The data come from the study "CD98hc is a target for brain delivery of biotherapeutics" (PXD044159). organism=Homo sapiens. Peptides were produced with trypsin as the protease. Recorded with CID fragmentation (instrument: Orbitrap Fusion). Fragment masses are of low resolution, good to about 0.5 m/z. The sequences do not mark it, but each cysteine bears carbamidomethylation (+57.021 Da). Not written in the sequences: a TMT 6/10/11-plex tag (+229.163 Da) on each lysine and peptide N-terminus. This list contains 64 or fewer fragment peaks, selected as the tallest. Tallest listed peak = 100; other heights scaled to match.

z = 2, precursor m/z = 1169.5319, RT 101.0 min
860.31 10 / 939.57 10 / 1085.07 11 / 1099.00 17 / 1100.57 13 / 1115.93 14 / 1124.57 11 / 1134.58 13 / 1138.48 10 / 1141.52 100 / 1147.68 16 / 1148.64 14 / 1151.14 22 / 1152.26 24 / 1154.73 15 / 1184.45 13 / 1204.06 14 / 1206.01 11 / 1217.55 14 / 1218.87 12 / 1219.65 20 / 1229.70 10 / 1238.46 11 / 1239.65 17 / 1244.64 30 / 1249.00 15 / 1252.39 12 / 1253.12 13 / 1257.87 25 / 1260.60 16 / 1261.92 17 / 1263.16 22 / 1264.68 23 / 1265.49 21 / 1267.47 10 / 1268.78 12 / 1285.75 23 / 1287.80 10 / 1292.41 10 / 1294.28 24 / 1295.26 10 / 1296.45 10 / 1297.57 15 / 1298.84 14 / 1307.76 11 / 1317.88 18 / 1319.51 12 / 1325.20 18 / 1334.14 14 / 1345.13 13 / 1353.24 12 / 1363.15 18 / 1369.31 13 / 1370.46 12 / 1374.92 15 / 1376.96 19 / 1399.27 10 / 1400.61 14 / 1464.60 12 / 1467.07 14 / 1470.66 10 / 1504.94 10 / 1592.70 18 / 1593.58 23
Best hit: none found
Neutral mass: 2337.049 Da